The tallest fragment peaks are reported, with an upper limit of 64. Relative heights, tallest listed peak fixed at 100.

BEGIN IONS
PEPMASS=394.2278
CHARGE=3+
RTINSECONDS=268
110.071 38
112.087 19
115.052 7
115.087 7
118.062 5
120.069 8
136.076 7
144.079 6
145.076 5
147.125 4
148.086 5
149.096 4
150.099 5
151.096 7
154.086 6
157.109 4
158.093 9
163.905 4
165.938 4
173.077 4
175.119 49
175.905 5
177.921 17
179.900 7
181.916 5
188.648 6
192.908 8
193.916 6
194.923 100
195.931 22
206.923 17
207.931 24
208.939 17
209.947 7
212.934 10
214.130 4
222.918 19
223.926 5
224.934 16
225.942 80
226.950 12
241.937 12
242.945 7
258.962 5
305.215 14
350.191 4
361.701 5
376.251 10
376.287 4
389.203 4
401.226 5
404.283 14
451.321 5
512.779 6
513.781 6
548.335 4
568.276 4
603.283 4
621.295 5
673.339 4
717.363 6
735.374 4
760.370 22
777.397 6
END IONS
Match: (tmtpro)-VSGNTSRR
Est. probability: 90%
Theoretical neutral mass: 1179.6645 Da | Cleavages seen: 3 of 7 | Order not shown by the fragments: S2-G3, N4-R7
Ion assignments: 112.087 (imm R-NH3); 157.109 (y1-H2O); 158.093 (y1-NH3); 175.119 (y1); 305.215 (whole tag); 376.287 (a1); 389.203 (y7 2+); 401.226 (y3-NH3); 404.283 (b1); 548.335 (b3); 673.339 (y6-NH3); 760.370 (y7-NH3); 777.397 (y7)

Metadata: The sample was prepared from Homo sapiens. Conditions of this sample: strain: LNCaP; material: nuclear lysate. The protease here was trypsin. Instrument: Orbitrap Exploris 480; fragmentation: HCD.